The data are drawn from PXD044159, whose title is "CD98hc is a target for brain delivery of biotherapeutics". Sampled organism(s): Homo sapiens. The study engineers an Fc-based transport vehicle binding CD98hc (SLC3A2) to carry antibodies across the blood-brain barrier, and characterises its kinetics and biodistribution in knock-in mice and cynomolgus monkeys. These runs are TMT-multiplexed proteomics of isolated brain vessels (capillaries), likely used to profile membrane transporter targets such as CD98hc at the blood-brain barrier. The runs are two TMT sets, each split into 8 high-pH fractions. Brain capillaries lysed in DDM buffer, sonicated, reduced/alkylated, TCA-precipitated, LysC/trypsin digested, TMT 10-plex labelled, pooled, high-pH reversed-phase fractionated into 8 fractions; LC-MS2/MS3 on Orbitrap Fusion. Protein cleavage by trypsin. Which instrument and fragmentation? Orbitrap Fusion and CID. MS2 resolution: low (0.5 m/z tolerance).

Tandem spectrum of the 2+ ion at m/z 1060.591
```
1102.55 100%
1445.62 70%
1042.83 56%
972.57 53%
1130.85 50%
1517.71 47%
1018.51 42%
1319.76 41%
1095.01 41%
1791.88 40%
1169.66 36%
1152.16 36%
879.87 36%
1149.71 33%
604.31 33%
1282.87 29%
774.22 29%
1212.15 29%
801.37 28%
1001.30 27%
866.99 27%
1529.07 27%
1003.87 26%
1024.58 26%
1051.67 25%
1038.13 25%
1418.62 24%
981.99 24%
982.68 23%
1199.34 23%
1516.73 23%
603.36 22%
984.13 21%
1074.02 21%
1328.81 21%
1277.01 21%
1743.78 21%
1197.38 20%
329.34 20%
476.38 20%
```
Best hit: (tmt)-VFQANNDATEVVLNK(tmt) (99%)
Monoisotopic mass: 2119.1679 Da | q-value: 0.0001 | Protein: Neuropilin-2 (NRP2, O60462) | Neutral mass: 2119.167 Da | Order not shown by the fragments: N5-D7, A8-E10, L13-K15
What each peak is:
ion	m/z
b1+	329.34
b2+	476.38
y3+	603.36
b3+	604.31
y5+	801.37
b7-NH3+	1001.30
b7+	1018.51
prec-H2O++	1051.67
y8+	1102.55
b10+	1319.76
b11+	1418.62
y11+	1445.62
y12+	1516.73
b12+	1517.71
y14+	1791.88